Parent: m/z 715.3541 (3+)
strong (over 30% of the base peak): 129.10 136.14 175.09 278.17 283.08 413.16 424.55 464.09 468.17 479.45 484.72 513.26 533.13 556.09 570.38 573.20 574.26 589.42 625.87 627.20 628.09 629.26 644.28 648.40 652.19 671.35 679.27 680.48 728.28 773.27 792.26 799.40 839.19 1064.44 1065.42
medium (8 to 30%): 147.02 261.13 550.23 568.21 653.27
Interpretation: no confident match

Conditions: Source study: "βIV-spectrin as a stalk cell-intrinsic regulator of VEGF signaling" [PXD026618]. Sample origin: Mus musculus. Sample details: material: endothelial cells; extract: phosphopeptide enrichment, Fe-NTA. Source instrument: Orbitrap Fusion Lumos. The fragment scans are low resolution (about ±0.5 m/z).